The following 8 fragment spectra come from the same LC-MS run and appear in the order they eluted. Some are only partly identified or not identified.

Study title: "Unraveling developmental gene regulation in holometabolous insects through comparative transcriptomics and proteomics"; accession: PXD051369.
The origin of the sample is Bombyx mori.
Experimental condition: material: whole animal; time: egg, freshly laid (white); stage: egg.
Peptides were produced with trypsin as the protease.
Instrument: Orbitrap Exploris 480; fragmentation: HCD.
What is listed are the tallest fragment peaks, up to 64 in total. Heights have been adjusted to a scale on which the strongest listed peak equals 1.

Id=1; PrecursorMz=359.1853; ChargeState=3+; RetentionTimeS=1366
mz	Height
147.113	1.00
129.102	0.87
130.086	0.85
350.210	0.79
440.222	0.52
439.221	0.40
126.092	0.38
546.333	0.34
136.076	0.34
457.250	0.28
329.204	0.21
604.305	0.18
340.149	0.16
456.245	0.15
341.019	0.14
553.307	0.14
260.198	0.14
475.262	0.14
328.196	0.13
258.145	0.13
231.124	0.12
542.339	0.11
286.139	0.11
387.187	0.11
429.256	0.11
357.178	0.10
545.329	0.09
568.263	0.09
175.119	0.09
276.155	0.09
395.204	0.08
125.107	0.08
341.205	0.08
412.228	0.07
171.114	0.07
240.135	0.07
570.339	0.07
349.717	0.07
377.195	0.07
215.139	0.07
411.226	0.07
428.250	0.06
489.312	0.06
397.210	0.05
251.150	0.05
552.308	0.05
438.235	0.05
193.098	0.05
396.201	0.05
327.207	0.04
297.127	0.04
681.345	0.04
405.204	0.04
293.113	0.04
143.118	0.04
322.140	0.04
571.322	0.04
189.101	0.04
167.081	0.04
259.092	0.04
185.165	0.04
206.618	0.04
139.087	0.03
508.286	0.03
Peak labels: {"147.113": "y1", "276.155": "y2", "568.263": "y4", "681.345": "y5", "258.145": "b2", "395.204": "b3", "508.286": "b4", "129.102": "y1-H2O", "130.086": "y1-NH3", "387.187": "y3-H2O", "240.135": "b2-H2O", "377.195": "b3-H2O", "189.101": "b3-H2O++", "126.092": "imm. K(ac)-NH3", "136.076": "imm. Y", "143.118": "imm. K(ac)"}
Suggested sequence: SK(ac)HLYEEK (outside chance); alternatively (ac)-SKHLYEEK (outside chance)
The peaks do not settle the modification site.

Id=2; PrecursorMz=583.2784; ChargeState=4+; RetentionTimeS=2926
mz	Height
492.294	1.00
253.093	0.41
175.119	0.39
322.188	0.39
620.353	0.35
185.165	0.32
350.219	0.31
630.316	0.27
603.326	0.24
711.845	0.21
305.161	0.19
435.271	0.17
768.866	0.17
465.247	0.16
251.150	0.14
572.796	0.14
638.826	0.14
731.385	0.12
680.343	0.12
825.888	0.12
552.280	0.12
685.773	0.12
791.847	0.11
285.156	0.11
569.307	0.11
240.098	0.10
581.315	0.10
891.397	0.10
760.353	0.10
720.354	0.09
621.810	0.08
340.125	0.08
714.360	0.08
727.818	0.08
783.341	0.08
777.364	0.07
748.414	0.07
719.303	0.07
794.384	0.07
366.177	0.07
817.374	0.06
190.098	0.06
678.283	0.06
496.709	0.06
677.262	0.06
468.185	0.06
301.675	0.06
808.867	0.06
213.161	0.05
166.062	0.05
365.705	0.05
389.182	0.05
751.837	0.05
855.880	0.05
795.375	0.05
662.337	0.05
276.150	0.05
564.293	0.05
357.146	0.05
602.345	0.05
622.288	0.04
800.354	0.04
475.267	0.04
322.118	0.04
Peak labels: nothing assigned
Suggested sequence: not identified

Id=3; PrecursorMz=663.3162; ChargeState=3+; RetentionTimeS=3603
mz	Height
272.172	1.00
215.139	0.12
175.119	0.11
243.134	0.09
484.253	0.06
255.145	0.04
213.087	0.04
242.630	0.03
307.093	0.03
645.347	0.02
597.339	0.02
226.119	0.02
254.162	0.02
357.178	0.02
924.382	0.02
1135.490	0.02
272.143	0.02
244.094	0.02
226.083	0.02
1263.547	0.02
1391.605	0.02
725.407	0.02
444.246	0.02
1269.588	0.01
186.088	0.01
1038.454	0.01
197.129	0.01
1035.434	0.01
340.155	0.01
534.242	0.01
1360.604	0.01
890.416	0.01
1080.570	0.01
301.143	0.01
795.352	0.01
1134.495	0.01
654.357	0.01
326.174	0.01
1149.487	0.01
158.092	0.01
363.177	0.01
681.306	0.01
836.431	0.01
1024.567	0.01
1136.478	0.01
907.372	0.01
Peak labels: {"175.119": "y1", "272.172": "y2", "484.253": "y4", "242.630": "y4++", "597.339": "y5", "1269.588": "y11", "243.134": "b2", "357.178": "b3", "890.416": "b8", "1134.495": "b10", "1263.547": "b11", "1391.605": "b12", "158.092": "y1-NH3", "254.162": "y2-H2O", "255.145": "y2-NH3", "836.431": "y7-H2O", "340.155": "b3-NH3", "215.139": "a2", "213.087": "internal PD", "226.083": "internal EN-H2O", "226.119": "internal PQ", "244.094": "internal EN", "326.174": "internal LPD", "363.177": "internal PQH", "534.242": "internal PQHGN"}
Suggested sequence: LENPQHGNFN(-nh3)EQLPDPR (favoured); alternatively LENPQHGN(-nh3)FNEQLPDPR (outside chance)
The peaks do not settle the modification site.

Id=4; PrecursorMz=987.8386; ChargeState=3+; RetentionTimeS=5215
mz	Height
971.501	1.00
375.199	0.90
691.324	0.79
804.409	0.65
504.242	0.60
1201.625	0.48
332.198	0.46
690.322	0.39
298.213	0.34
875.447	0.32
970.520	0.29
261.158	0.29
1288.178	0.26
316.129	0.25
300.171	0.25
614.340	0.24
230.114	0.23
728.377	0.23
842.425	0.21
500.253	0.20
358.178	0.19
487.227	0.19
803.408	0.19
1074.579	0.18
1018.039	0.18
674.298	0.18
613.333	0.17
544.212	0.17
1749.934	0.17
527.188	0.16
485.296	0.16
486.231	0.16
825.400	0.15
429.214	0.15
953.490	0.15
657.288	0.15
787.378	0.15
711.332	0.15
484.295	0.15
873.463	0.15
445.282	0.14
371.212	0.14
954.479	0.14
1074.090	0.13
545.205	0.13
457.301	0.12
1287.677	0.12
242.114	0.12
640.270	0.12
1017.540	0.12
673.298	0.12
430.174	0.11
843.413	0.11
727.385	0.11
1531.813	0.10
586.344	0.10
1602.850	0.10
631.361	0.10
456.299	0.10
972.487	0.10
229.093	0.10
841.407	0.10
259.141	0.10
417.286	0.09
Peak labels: {"1201.625": "y10", "1531.813": "y13", "1602.850": "y14", "1749.934": "y15", "1017.540": "y18++", "1074.090": "y19++", "1287.677": "y23++", "242.114": "b3-H2O", "1018.039": "y18++ M+1", "1288.178": "y23++ M+1"}
Suggested sequence: SATQGNQQINAVFATTKPEIH(cam)SLSFSK (outside chance)

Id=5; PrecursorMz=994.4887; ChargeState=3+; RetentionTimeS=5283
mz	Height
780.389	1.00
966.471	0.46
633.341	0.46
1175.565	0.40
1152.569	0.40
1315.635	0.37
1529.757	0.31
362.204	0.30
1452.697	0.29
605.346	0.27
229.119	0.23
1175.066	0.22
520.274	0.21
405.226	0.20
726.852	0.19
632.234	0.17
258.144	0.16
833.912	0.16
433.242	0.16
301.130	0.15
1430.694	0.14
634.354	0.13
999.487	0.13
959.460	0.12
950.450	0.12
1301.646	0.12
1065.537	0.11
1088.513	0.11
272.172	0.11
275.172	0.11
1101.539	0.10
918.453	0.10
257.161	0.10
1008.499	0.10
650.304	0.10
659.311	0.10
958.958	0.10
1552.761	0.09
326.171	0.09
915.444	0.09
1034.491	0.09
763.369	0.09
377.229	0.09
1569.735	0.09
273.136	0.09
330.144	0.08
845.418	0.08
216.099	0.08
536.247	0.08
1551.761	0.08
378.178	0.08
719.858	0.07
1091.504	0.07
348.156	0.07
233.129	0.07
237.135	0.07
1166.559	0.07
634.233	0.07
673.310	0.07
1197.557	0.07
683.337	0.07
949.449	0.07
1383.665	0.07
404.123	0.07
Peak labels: {"275.172": "y2", "362.204": "y3", "433.242": "y4", "520.274": "y5", "683.337": "y6", "780.389": "y7", "966.471": "y8", "1065.537": "y9", "1152.569": "y10", "1315.635": "y11", "1452.697": "y12", "726.852": "y12++", "1551.761": "y13", "1175.066": "y20++", "918.453": "y23+++", "229.119": "b2", "326.171": "b3", "633.341": "b5", "845.418": "b7", "1088.513": "b9", "659.311": "b11++", "1430.694": "b12", "1529.757": "b13", "833.912": "b14++", "915.444": "b15++", "958.958": "b16++", "1008.499": "b17++", "1101.539": "b18++", "257.161": "y2-H2O", "258.144": "y2-NH3", "763.369": "y7-NH3", "949.449": "y8-NH3", "1166.559": "y20-NH3++", "536.247": "b9-NH3++", "650.304": "b11-H2O++", "950.450": "b16-NH3++", "999.487": "b17-H2O++", "605.346": "a5", "216.099": "internal SQ", "237.135": "internal VH", "273.136": "internal HY-CO", "301.130": "internal HY", "330.144": "internal PYS-H2O", "348.156": "internal PYS", "405.226": "internal PLH(cam)", "959.460": "b16++ M+1", "1175.565": "y20++ M+1", "1552.761": "y13 M+1"}
Suggested sequence: VEPLH(cam)PDQDQTLVHYSVWPYSASQK (favoured)

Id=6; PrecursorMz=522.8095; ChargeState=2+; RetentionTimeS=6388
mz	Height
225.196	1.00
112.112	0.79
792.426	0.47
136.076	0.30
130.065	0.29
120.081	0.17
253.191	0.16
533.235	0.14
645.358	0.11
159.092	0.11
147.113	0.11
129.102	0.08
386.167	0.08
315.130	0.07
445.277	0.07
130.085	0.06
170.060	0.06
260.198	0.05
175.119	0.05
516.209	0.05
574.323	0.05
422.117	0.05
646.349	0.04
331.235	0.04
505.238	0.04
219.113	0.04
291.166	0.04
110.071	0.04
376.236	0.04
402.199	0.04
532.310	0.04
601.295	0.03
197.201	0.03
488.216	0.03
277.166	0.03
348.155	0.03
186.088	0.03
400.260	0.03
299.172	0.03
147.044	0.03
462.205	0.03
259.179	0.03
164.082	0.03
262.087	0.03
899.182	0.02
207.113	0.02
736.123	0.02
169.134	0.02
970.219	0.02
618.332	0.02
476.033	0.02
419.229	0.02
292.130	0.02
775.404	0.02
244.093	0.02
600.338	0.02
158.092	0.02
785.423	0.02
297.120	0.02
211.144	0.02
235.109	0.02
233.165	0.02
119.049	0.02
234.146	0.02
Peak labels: {"147.113": "y1", "260.198": "y2", "331.235": "y3", "445.277": "y4", "574.323": "y5", "645.358": "y6", "792.426": "y7", "253.191": "b2", "400.260": "b3", "600.338": "b5", "785.423": "b7", "129.102": "y1-H2O", "130.085": "y1-NH3", "775.404": "y7-NH3", "112.112": "a1", "225.196": "a2", "158.092": "internal NA-CO", "186.088": "internal NA", "219.113": "internal FA", "244.093": "internal EN", "297.120": "internal AEN-H2O", "299.172": "internal NAI", "315.130": "internal AEN", "348.155": "internal FAE", "386.167": "internal AENA", "120.081": "imm. F"}
Suggested sequence: (+26)-LIFAENAIK (probable)
Calculated monoisotopic mass: 1043.6015 Da

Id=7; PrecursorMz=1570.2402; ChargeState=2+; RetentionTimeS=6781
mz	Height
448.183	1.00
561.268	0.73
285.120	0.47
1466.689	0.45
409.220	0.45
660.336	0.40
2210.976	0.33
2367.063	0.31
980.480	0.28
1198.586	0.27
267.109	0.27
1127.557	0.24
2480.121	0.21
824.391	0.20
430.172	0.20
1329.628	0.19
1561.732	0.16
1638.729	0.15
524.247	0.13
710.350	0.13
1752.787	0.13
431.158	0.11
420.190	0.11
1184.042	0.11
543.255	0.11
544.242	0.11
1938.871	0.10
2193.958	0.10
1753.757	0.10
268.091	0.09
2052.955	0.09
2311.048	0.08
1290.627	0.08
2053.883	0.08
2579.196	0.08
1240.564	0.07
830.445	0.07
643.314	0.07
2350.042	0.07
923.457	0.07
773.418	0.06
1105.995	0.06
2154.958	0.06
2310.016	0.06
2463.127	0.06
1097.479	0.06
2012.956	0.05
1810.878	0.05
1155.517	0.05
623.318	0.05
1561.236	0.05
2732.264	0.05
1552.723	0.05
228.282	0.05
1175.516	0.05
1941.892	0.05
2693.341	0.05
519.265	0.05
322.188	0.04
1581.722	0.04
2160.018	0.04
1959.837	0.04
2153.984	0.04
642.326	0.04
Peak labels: {"322.188": "y2", "409.220": "y3", "524.247": "y4", "623.318": "y5", "710.350": "y6", "824.391": "y7", "923.457": "y8", "980.480": "y9", "1127.557": "y10", "1198.586": "y11", "1329.628": "y12", "1466.689": "y13", "1581.722": "y14", "1638.729": "y15", "1752.787": "y16", "1938.871": "y17", "2153.984": "y19", "2210.976": "y20", "1105.995": "y20++", "2310.016": "y21", "1155.517": "y21++", "2367.063": "y22", "1184.042": "y22++", "2480.121": "y23", "1240.564": "y23++", "2579.196": "y24", "285.120": "b2", "448.183": "b3", "561.268": "b4", "660.336": "b5", "773.418": "b6", "830.445": "b7", "1810.878": "b16", "1941.892": "b17", "2012.956": "b18", "2160.018": "b19", "2193.958": "y20-NH3", "1097.479": "y20-NH3++", "2350.042": "y22-NH3", "1175.516": "y22-NH3++", "2463.127": "y23-NH3", "267.109": "b2-H2O", "268.091": "b2-NH3", "430.172": "b3-H2O", "431.158": "b3-NH3", "543.255": "b4-H2O", "544.242": "b4-NH3", "642.326": "b5-H2O", "643.314": "b5-NH3", "420.190": "a3", "1561.236": "precursor-H2O++", "1561.732": "precursor-NH3++"}
Suggested sequence: (ac)-NQYLVLGVGTNWNGDHMAFGVNSVDSFR (favoured)

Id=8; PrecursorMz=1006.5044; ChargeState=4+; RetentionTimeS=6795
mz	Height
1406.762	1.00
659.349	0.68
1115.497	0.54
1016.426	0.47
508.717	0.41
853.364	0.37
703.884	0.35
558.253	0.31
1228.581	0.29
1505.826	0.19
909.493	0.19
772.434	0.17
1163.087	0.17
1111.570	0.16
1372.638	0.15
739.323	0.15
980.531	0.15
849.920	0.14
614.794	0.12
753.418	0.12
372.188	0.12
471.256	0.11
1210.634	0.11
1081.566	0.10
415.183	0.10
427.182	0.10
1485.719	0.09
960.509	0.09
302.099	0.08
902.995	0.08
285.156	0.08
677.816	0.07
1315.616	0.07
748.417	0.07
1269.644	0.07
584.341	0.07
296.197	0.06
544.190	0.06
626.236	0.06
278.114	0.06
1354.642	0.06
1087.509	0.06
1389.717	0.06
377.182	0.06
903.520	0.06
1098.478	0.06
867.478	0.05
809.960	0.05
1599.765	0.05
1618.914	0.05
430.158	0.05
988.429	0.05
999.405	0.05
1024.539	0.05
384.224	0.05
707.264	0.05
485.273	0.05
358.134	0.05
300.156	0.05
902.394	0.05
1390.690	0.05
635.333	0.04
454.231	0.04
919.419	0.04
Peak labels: {"659.349": "y7", "772.434": "y8", "909.493": "y9", "980.531": "y10", "1111.570": "y11", "1210.634": "y12", "1406.762": "y14", "703.884": "y14++", "1505.826": "y15", "753.418": "y15++", "1618.914": "y16", "809.960": "y16++", "867.478": "y17++", "902.995": "y18++", "960.509": "y19++", "1024.539": "y20++", "1081.566": "y21++", "1163.087": "y22++", "1269.644": "y24++", "626.236": "b5", "739.323": "b6", "853.364": "b7", "427.182": "b7++", "1016.426": "b8", "508.717": "b8++", "1115.497": "b9", "558.253": "b9++", "1228.581": "b10", "614.794": "b10++", "1315.616": "b11", "1372.638": "b12", "1485.719": "b13", "1599.765": "b14", "849.920": "b15++", "999.405": "b8-NH3", "1098.478": "b9-NH3", "677.816": "b12-H2O++", "988.429": "a8", "1087.509": "a9", "278.114": "internal NY", "285.156": "internal GIN", "296.197": "internal VPV", "300.156": "internal ADI", "302.099": "internal DAD", "358.134": "internal NQD", "372.188": "internal SGIN", "377.182": "internal NYV", "384.224": "internal GINV", "415.183": "internal DADI", "430.158": "internal QDAD", "635.333": "internal PVVMAH"}
Suggested sequence: HVC(cam)N(deam)NLNYVISGINVYNQDADIVPVVMAHLPAGTSAR (uncertain); alternatively HVC(cam)NN(deam)LNYVISGINVYNQDADIVPVVMAHLPAGTSAR (uncertain)
The peaks do not settle the modification site.